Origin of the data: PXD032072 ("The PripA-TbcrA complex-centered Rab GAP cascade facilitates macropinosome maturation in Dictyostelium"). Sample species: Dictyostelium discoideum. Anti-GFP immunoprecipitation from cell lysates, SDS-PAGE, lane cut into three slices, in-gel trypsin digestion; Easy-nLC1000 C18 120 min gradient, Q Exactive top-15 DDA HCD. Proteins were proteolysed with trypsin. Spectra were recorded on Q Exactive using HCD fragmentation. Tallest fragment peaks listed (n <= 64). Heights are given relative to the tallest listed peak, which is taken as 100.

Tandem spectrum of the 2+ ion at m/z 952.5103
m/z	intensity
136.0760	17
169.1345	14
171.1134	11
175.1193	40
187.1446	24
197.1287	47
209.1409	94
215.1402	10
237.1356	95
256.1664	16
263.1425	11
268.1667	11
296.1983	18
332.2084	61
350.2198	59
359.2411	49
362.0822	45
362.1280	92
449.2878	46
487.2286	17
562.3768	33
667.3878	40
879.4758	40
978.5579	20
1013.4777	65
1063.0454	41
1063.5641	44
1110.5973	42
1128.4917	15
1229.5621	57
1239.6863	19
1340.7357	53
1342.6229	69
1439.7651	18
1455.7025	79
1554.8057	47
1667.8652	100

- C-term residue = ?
  It is arginine (R).

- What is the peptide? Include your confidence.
  1. HVLVLLTDMSSYADALR [99%]

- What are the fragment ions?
  1667.8652 [y15], 237.1356 [b2], 209.1409 [a2], 1455.7025 [y13], 1342.6229 [y12], 1013.4777 [y9], 332.2084 [b3-18], 350.2198 [b3], 1229.5621 [y11], 359.2411 [y3], 197.1287 [internal LT-18], 1554.8057 [y14], 449.2878 [b4], 175.1193 [y1], 562.3768 [b5], 187.1446 [internal LT-28], 136.0760 [imm Y], 1128.4917 [y10], 215.1402 [internal LT]

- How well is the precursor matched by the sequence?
  Theoretical m/z = 952.5009, thus error = +9.8 ppm.

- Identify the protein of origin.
  V-type proton ATPase subunit B (vatB, Q76NU1), residues 269 to 285.

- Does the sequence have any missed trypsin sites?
  Missed sites: 0.

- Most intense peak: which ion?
  It is y15 at m/z 1667.8652: the last 15 residues (LVLLTDMSSYADALR), charge 1+.